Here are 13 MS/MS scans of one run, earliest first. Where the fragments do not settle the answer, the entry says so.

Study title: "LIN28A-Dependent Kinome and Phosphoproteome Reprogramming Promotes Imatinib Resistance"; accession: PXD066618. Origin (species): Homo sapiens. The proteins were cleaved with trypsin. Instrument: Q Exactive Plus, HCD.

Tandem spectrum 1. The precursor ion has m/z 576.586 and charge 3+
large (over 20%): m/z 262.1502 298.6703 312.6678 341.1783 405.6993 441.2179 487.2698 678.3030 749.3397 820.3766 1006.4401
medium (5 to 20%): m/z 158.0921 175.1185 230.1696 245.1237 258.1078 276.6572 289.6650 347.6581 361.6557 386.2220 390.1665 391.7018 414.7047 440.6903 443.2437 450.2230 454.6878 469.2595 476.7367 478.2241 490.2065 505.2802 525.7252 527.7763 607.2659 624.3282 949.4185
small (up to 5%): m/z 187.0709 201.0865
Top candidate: (+229.16)-S(+79.97)STHGEAAAETDSR [moderate]; else (+229.16)-SS(+79.97)THGEAAAETDSR [very weak]
Taxon: Homo sapiens
Assignments under the best match:
ion	m/z
y1-17	158.0921
y1	175.1185
internal GE	187.0709
internal EA	201.0865
tag ion	230.1696
y2-17	245.1237
internal GEA	258.1078
y2	262.1502
b4-98^2	312.6678
b5-98^2	341.1783
b4^2	361.6557
b2-98	386.2220
b5^2	390.1665
b6-98^2	405.6993
b7-98^2	441.2179
b6^2	454.6878
b8-98^2	476.7367
y4	478.2241
b3-98	487.2698
b7^2	490.2065
b8^2	525.7252
y5	607.2659
b4-98	624.3282
y6	678.3030
y7	749.3397
y8	820.3766
y9	949.4185
y10	1006.4401

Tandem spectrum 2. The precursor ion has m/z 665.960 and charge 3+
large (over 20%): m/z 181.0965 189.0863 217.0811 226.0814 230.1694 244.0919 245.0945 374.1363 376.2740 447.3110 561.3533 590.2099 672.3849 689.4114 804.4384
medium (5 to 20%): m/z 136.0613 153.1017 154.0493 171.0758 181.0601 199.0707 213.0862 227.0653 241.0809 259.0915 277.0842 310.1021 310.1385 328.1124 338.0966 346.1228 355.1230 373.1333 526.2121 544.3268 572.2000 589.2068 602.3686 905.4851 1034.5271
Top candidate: SEENEEPM(+15.99)ETDQNAK(+229.16) [very strong]
Molecular formula: C76[13C]4H127N20[15N]O36S
Matched intensity: 83%
Taxon: Homo sapiens
Residues whose order the peaks leave open: S1-E2, N4-E5, E6-M8
Assignments:
ion	m/z
a2	189.0863
b2-18	199.0707
b2	217.0811
internal EN-18	226.0814
tag ion	230.1694
internal EE-18	241.0809
internal EN	244.0919
internal PM(+15.99)	245.0945
internal EE	259.0915
internal M(+15.99)E	277.0842
b3-18	328.1124
b3	346.1228
internal EEN-18	355.1230
internal EEN	373.1333
internal EPM(+15.99)	374.1363
y1	376.2740
y2	447.3110
y3-17	544.3268
y3	561.3533
b5	589.2068
internal PM(+15.99)ETD	590.2099
y4-17	672.3849
y4	689.4114
y5	804.4384
y6	905.4851
y7	1034.5271

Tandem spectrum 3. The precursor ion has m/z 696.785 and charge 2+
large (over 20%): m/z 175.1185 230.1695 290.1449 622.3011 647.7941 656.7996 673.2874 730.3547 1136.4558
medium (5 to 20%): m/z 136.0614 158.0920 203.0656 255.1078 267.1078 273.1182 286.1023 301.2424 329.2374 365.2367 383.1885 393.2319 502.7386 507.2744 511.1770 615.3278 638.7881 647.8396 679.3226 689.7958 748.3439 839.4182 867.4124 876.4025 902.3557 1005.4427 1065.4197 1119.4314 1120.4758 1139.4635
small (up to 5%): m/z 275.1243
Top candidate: (+229.16)-YNDGS(+79.97)QEDR [very strong]
Molecular formula: C50[13C]4H83N15[15N]O25P
Matched intensity: 61%
Taxon: Homo sapiens
Peptide ends: one end was not made by the enzyme
Residues whose order the peaks leave open: S5-E7
Assignments:
ion	m/z
y1-17	158.0920
y1	175.1185
tag ion	230.1695
y2-17	273.1182
y2	290.1449
a1	365.2367
b1	393.2319
b2	507.2744
b3	622.3011
p-98^2	647.7941
y6-98	673.2874
b4	679.3226
b5-98	748.3439
b6-98	876.4025
y8-98	902.3557
b7-98	1005.4427
b8-98	1120.4758

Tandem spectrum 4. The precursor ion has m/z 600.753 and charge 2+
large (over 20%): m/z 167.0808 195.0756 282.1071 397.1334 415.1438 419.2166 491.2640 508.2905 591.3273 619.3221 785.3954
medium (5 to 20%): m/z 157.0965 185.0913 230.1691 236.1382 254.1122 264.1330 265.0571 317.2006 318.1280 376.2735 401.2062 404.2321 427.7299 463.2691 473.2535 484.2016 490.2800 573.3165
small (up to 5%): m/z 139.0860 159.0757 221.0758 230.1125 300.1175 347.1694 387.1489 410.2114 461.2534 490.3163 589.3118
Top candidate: (+229.16)-SSSQPS(+79.97)PSD [very strong]
Molecular formula: C42[13C]4H75N11[15N]O23P
Matched intensity: 61%
Peptide ends: one end was not made by the enzyme
Residues whose order the peaks leave open: P5-S6, S8-D9
Assignments:
ion	m/z
internal PS-28	157.0965
internal PS-18	167.0808
internal PS	185.0913
y2	221.0758
tag ion	230.1691
internal PS(+79.97)	265.0571
y3-18	300.1175
b1	317.2006
y3	318.1280
y4-98	387.1489
b2	404.2321
a3	463.2691
b3-18	473.2535
y5-98	484.2016
b3	491.2640
a4	591.3273
b4	619.3221
b6-98	785.3954

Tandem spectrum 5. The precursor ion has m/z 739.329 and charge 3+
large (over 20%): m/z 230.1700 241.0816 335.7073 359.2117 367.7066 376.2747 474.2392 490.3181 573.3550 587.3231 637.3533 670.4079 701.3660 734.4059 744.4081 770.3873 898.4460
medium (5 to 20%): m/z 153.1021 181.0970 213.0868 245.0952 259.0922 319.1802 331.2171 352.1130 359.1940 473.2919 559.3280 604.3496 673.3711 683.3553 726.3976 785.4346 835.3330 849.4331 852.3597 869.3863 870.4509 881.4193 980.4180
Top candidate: (+229.16)-EDLNC(+47.98)QEEEDPM(+15.99)NK(+229.16) [strong]
Molecular formula: C82[13C]8H144N20[15N]2O38S2
Matched intensity: 80%
Taxon: Homo sapiens
Residues whose order the peaks leave open: none
Assignments:
ion	m/z
internal DP	213.0868
tag ion	230.1700
internal EE-18	241.0816
internal PM(+15.99)	245.0952
internal EE	259.0922
y3^2	319.1802
a1	331.2171
y4-64^2	335.7073
y4-17^2	359.1940
b1	359.2117
y4^2	367.7066
y1	376.2747
y2-17	473.2919
b2	474.2392
y2	490.3181
a3	559.3280
y3-64	573.3550
b3	587.3231
y3	637.3533
y4-64	670.4079
a4	673.3711
b4-18	683.3553
b4	701.3660
y4	734.4059
y5-64	785.4346
b5-17	835.3330
y5	849.4331
b5	852.3597
b6	980.4180

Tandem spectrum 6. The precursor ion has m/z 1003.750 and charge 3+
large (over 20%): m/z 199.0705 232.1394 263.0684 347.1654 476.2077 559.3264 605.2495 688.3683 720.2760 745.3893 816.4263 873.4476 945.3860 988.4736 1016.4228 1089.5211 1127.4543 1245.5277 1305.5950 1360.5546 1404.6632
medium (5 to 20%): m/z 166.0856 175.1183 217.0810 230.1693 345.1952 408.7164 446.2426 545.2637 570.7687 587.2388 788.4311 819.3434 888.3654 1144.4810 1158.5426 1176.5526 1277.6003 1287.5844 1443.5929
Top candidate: (+229.16)-DTLEGAGDTSEVM(+15.99)DT(+79.97)QAGSVDEEN(+0.98)GR [strong]
Molecular formula: C112[13C]4H187N31[15N]O57PS
Matched intensity: 92%
Taxon: Homo sapiens
Residues whose order the peaks leave open: M13-S19
Assignments:
ion	m/z
y1	175.1183
internal DT-18	199.0705
internal DT	217.0810
tag ion	230.1693
y2	232.1394
internal M(+15.99)D	263.0684
b1	345.1952
y3	347.1654
b2	446.2426
y4	476.2077
b3	559.3264
y5-18	587.2388
y5	605.2495
b4	688.3683
y6	720.2760
b5	745.3893
a6	788.4311
b6	816.4263
y7	819.3434
b7	873.4476
y8-18	888.3654
y9-18	945.3860
b8	988.4736
y10-18	1016.4228
b9	1089.5211
y11-18	1144.4810
b10-18	1158.5426
b10	1176.5526
y12-98	1245.5277
a11	1277.6003
b11-18	1287.5844
b11	1305.5950
y13-98	1360.5546
b12	1404.6632

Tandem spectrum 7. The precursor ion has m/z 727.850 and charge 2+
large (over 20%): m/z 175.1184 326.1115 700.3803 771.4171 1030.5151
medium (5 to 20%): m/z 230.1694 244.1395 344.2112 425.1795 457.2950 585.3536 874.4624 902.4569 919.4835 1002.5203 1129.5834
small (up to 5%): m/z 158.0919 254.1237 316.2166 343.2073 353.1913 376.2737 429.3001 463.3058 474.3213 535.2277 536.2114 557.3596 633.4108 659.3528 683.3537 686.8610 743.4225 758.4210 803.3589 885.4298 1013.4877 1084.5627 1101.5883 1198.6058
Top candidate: (+229.16)-NLQDAMQVC(+47.98)R [strong]
Molecular formula: C54[13C]4H100N17[15N]O21S2
Matched intensity: 88%
Taxon: Homo sapiens
Residues whose order the peaks leave open: none
Assignments:
ion	m/z
y1-17	158.0919
y1	175.1184
tag ion	230.1694
a1	316.2166
y2	326.1115
b1	344.2112
y3	425.1795
a2	429.3001
b2	457.2950
y4-18	535.2277
y4-17	536.2114
a3	557.3596
b3	585.3536
b4-17	683.3537
b4	700.3803
a5	743.4225
b5	771.4171
a6	874.4624
b6-17	885.4298
b6	902.4569
a7	1002.5203
b7-17	1013.4877
b7	1030.5151
a8	1101.5883
b8	1129.5834

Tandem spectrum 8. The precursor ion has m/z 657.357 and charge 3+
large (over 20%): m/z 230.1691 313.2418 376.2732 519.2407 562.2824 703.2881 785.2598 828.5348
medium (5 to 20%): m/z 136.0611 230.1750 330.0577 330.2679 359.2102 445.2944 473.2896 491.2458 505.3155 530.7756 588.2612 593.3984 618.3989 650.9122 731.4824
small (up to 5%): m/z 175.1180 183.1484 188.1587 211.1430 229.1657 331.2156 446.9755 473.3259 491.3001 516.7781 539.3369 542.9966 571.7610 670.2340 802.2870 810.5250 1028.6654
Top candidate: (+229.16)-EC(+57.02)C(+47.98)DK(+229.16)PLLEK(+229.16) [strong]
Molecular formula: C75[13C]12H147N16[15N]3O27S2
Matched intensity: 63%
Taxon: Bos taurus
Residues whose order the peaks leave open: none
Assignments:
ion	m/z
internal PL-28	183.1484
internal PL	211.1430
tag ion	230.1691
a1	331.2156
b1	359.2102
y1	376.2732
internal DK(+229.16)-28	445.2944
internal DK(+229.16)	473.2896
a2	491.2458
y2	505.3155
b2	519.2407
b5^2	571.7610
y6^2	593.3984
y3	618.3989
y7^2	650.9122
b3	670.2340
y4	731.4824
b4	785.2598
y5-18	810.5250
y5	828.5348

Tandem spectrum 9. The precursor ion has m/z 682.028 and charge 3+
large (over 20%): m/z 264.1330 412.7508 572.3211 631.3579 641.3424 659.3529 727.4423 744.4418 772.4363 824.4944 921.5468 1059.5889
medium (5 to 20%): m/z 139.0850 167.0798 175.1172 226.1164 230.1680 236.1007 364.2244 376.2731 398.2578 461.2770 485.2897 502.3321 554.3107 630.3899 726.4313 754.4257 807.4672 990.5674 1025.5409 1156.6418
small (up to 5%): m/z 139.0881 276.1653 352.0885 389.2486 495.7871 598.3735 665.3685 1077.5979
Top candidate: (+229.16)-PASSSLPSS(+79.97)PPPQLLTR [strong]
Molecular formula: C84[13C]4H148N22[15N]O30P
Matched intensity: 79%
Taxon: Homo sapiens
Residues whose order the peaks leave open: P1-A2, P7-S9
Assignments:
ion	m/z
y1	175.1172
internal PQ	226.1164
tag ion	230.1680
y2	276.1653
internal PSS(+79.97)	352.0885
y6^2	364.2244
y3	389.2486
b2	398.2578
y7^2	412.7508
y8^2	461.2770
b3	485.2897
y9-98^2	495.7871
y4	502.3321
b4-18	554.3107
b4	572.3211
y5	630.3899
a5	631.3579
b5-18	641.3424
b5	659.3529
y6	727.4423
a6	744.4418
b6-18	754.4257
b6	772.4363
y7-17	807.4672
y7	824.4944
y8	921.5468
y9-98	990.5674
b9-98	1025.5409
y10-98	1077.5979

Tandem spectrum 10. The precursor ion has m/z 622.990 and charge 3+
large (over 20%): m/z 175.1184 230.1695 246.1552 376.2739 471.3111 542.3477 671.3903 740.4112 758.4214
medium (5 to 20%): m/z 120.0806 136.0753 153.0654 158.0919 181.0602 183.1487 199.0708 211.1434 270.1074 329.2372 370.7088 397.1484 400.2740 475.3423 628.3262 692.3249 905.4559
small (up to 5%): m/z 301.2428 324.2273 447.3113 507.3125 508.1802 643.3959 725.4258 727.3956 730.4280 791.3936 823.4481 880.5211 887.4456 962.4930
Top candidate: (+229.16)-VAAAESM(+15.99)PLLLEC(+47.98)AR [strong]
Molecular formula: C75[13C]4H136N19[15N]O27S2
Matched intensity: 75%
Taxon: Homo sapiens
Residues whose order the peaks leave open: P8-E12
Assignments:
ion	m/z
y1-17	158.0919
y1	175.1184
internal PL-28	183.1487
internal PL	211.1434
tag ion	230.1695
y2	246.1552
a1	301.2428
internal PLL	324.2273
b1	329.2372
y3	397.1484
b2	400.2740
b3	471.3111
y4-18	508.1802
b4	542.3477
a5	643.3959
b5	671.3903
a6	730.4280
b6-18	740.4112
b6	758.4214
b7-18	887.4456
b7	905.4559
y8	962.4930

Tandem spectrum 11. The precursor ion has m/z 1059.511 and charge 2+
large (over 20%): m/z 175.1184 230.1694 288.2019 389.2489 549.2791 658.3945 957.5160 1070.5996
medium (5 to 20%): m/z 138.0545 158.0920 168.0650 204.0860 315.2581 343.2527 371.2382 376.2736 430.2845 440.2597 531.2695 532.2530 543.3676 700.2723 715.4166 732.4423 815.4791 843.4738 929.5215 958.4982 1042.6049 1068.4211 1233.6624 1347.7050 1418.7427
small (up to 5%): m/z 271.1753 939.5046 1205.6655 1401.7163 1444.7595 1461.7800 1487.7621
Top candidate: (+229.16)-LSLDGQNIYNAC(+47.98)C(+57.02)TLR [strong]
Molecular formula: C84[13C]4H145N24[15N]O31S2
Matched intensity: 89%
Taxon: Homo sapiens
Residues whose order the peaks leave open: none
Assignments:
ion	m/z
y1-17	158.0920
y1	175.1184
tag ion	230.1694
y2-17	271.1753
y2	288.2019
a1	315.2581
b1	343.2527
y3-18	371.2382
y3	389.2489
b2	430.2845
y4-18	531.2695
y4-17	532.2530
b3	543.3676
y4	549.2791
b4	658.3945
y5	700.2723
b5	715.4166
a6	815.4791
b6	843.4738
a7	929.5215
b7-18	939.5046
b7	957.5160
a8	1042.6049
b8	1070.5996
a9	1205.6655
b9	1233.6624
b10	1347.7050
b11-17	1401.7163
b11	1418.7427

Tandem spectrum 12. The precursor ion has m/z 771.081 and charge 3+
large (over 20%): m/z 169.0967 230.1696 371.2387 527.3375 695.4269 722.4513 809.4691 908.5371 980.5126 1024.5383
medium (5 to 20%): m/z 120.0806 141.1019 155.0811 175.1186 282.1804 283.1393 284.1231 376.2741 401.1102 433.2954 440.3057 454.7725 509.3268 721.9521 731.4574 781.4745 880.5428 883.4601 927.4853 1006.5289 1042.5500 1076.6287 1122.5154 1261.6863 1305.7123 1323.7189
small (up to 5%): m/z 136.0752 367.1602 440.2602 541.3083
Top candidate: (+229.16)-PLSPANVPALPGETVTS(+79.97)PVR [very strong]
Molecular formula: C97[13C]4H169N25[15N]O33P
Matched intensity: 72%
Taxon: Homo sapiens
Residues whose order the peaks leave open: P1-L2, P4-A5, P8-A9, P11-S17, P18-V19
Assignments:
ion	m/z
internal PA-28	141.1019
internal PG	155.0811
internal PA	169.0967
y1	175.1186
tag ion	230.1696
internal PAL	282.1804
internal PAN	283.1393
internal PGE	284.1231
y3	371.2387
y4-98	440.2602
b2	440.3057
b3-18	509.3268
b3	527.3375
y5-98	541.3083
b5	695.4269
a6	781.4745
b6	809.4691
a7	880.5428
b7	908.5371
y9-98	927.4853
y10-98	1024.5383
b9	1076.6287
y10	1122.5154
y13-98	1305.7123

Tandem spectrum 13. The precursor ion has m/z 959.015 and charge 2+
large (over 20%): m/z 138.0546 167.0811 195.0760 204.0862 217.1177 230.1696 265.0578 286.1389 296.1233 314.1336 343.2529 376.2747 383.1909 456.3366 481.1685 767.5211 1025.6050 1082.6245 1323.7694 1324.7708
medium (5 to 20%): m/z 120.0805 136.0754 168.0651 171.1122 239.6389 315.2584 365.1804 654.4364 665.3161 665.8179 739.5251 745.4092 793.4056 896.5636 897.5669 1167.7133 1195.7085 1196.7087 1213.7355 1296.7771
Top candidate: (+229.16)-IIPTLEEGLQLPS(+79.97)PT [very strong]
Molecular formula: C81[13C]4H143N17[15N]O29P
Matched intensity: 53%
Taxon: Homo sapiens
Peptide ends: one end was not made by the enzyme
Residues whose order the peaks leave open: P3-T4, P12-S13, P14-T15
Assignments:
ion	m/z
internal GL	171.1122
y2	217.1177
tag ion	230.1696
internal PS(+79.97)	265.0578
y3-98	286.1389
a1	315.2584
b1	343.2529
y4-98	383.1909
b2	456.3366
y4	481.1685
b4	654.4364
a5	739.5251
b5	767.5211
b6	896.5636
b6 13C	897.5669
b7	1025.6050
b8	1082.6245
a9	1167.7133
b9	1195.7085
b10	1323.7694